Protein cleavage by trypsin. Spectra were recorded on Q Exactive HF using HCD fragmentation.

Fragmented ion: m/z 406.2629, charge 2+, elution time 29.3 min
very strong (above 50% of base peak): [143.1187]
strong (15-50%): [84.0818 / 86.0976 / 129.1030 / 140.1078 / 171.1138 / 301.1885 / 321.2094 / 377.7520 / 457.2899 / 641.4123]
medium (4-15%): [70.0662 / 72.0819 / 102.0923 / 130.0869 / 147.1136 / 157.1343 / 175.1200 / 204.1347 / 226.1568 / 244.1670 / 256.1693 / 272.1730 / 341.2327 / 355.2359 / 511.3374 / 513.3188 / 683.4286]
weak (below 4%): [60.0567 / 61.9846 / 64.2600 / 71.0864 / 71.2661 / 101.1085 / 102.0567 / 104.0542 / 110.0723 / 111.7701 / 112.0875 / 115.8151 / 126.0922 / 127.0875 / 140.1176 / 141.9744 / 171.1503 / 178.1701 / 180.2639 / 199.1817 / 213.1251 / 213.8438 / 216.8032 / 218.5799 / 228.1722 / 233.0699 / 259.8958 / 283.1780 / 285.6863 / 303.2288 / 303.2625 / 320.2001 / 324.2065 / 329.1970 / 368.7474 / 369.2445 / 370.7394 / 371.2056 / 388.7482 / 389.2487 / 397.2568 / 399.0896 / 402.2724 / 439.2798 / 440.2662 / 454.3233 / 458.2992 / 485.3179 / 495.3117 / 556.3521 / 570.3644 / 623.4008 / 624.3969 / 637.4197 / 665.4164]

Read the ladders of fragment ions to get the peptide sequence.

The precursor m/z of 406.2629 at charge 2+ translates to a neutral mass of 810.511 Da.

y ions read from the C-terminal end; the starting point is water plus a proton (19.018):
y1 147.1136: +128.0958 = K
y2 204.1347: +57.0211 = G
y3 301.1885: +97.0538 = P
y4 457.2899: +156.1014 = R
y? 641.4123: +184.1224 = a gap consistent with A + L/I
Intact peptide (MH+) less the final y ion: 170.11 = a gap consistent with A + V, or G + L/I

b ladder as read from the N-terminus, with a proton (1.007) as the base:
b2 171.1138: +170.1065 = a gap consistent with A + V, or G + L/I
b? 355.2359: +184.1221 = a gap consistent with A + L/I
b? 511.3374: +156.1015 = R
b? 665.4164: +154.0790 = a gap consistent with G + P
Spacing between the final b ion and MH+ minus water: 128.09 = K

What the steps support is [gap 170.1065][gap 184.1221]RPGK; they leave the rest open.

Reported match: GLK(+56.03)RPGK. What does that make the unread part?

GL accounts for the 170.1065 gap (calc. 170.106).
K(+56.03) accounts for the 184.1221 gap (calc. 184.121).
Whole peptide: calculated 810.508 Da, measured 810.511.

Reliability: strong
Ions assigned: imm P at 70.0662, imm K-NH3 at 84.0818, imm L/I at 86.0976, imm K at 101.1085, imm R-NH3 at 112.0875, y1-H2O at 129.1030, y1-NH3 at 130.0869, a2 at 143.1187, y1 at 147.1136, b2 at 171.1138, y2 at 204.1347, b4++ at 256.1693, y3-H2O at 283.1780, y3 at 301.1885, y5++ at 321.2094, b6-H2O++ at 324.2065, internal-K(+56.03)R at 341.2327, b3 at 355.2359, y6++ at 377.7520, prec-H2O++ at 397.2568, y4-H2O at 439.2798, y4-NH3 at 440.2662, y4 at 457.2899, b4 at 511.3374, a6 at 637.4197, y5 at 641.4123, b6 at 665.4164